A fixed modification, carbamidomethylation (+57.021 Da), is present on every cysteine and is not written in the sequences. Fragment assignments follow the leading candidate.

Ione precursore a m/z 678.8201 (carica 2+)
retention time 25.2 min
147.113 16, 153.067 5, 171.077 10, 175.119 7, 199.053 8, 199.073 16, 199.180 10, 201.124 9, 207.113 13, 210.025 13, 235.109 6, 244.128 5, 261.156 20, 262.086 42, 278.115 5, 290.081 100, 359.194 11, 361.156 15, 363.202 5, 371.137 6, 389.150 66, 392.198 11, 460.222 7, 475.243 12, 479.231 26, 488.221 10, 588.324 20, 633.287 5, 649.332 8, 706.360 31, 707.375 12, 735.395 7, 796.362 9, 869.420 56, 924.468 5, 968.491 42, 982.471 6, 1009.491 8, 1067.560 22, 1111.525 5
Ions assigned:
m/z 147.113: y1 +K
m/z 261.156: y2 +N
m/z 392.198: y3 +M
m/z 479.231: y4 +S
m/z 649.332: y6 +GI
m/z 706.360: y7 +G
m/z 869.420: y8 +Y
m/z 968.491: y9 +V
m/z 1067.560: y10 +V
m/z 290.081: b2 +CE
m/z 389.150: b3 +V
m/z 488.221: b4 +V
m/z 244.128: y2-NH3
m/z 371.137: b3-H2O
m/z 262.086: a2
m/z 361.156: a3
m/z 460.222: a4
m/z 201.124: internal IS
m/z 278.115: internal YGG
Proposed peptide: CEVVYGGISMNK
How sure: secure, 99%
Also possible: -
Chemical formula: C57H93N15O19S2 | Precursor mass error: +3.2 ppm | Intensity explained: 72% | Precursor neutral mass: 1355.626 Da | Order taken from the database: C1-E2, G7-I8
Probable co-eluting peptide: RGNFLFTSESVNEGHPDK, charge 3, m/z 678.66; its peaks: y3 359.194, b4 475.243, b5 588.324, b6 735.395, y7 796.362

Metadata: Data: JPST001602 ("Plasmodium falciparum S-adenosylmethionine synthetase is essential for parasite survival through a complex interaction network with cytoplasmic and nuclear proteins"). Sample conditions: organism: Plasmodium falciparum; strain: NF54; extract: streptavidin pull-down of biotinylated proteins; method: nanoLC-MS/MS Orbitrap Exploris 480 DDA positive mode. The protein sample was treated with trypsin for digestion. Fragmentation: HCD.